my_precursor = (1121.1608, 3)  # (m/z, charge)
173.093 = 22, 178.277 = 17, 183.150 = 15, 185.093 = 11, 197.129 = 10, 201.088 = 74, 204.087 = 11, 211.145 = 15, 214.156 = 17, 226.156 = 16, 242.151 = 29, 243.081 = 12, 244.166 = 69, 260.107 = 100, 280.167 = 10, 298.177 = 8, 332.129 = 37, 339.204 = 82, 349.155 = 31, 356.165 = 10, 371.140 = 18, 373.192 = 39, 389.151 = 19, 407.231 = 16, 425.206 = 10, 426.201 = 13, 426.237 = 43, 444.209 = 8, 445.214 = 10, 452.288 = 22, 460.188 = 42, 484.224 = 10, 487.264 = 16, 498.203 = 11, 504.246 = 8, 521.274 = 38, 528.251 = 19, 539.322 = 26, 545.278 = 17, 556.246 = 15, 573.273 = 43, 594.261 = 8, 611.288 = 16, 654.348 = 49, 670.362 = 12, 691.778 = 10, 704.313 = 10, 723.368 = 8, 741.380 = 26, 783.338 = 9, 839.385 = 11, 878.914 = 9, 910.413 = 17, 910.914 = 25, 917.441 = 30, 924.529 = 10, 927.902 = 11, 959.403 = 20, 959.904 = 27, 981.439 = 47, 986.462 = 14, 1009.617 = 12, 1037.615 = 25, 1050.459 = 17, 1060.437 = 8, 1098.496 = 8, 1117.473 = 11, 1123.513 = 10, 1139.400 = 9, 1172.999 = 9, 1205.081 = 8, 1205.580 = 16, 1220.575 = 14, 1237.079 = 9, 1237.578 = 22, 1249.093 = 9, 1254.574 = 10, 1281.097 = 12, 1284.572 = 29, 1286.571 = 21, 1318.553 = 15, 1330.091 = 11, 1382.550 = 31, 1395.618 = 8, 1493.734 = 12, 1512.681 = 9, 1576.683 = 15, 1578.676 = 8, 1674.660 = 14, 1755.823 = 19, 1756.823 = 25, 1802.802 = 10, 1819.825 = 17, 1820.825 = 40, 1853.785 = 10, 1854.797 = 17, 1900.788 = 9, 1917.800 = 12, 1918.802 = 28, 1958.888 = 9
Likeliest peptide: AEMQLMSPLQISDPFGSFPHS[+79.9663]PTM[+15.9949]DNYPK [secure, 99%]
Mods: phosphorylation on S21 and oxidation on M24 | Molecular formula: C145H218N35O49PS3 | Error: +1.9 ppm | Explained intensity: 56% | Bonds covered: 13 of 28 | Residues the ladder does not order: A1-E2, S7-I11, S12-D13, P14-F18, P19-S21, P22-T23, M24-D25, P28-K29
Assignments:
ion	m/z
a2	173.093
b2	201.088
y2-18	226.156
y2	244.166
internal SPL-18	280.167
internal SPL	298.177
b3	332.129
internal PLQ	339.204
internal EMQ-18	371.140
internal MQL	373.192
internal EMQ	389.151
y3	407.231
internal SPLQ	426.237
internal QISD	444.209
internal PLQI	452.288
b4	460.188
y4-17	504.246
y4	521.274
internal PLQIS	539.322
a5	545.278
b5-17	556.246
b5	573.273
y10-98(2+)	594.261
internal PLQISD	654.348
y11(2+)	691.778
b6	704.313
y6	783.338
y16-98(2+)	910.413
y16-98(2+) M+1	910.914
y8-64	917.441
y16(2+)	959.403
y16(2+) M+1	959.904
y8	981.439
y9-98	1050.459
y18(2+)	1060.437
y22-98(2+)	1237.079
y22-98(2+) M+1	1237.578
y11-98	1284.572
y11-64	1318.553
y11	1382.550
y16-98	1819.825
y16-64	1853.785
y16-64 M+1	1854.797
y16	1917.800

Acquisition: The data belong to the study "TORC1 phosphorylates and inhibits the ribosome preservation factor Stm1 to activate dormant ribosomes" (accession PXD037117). The study's record names Saccharomyces cerevisiae and Homo sapiens. Conditions of this sample: extract: phosphopeptides (Fe(III)-IMAC enrichment). Which instrument? Orbitrap Fusion Lumos.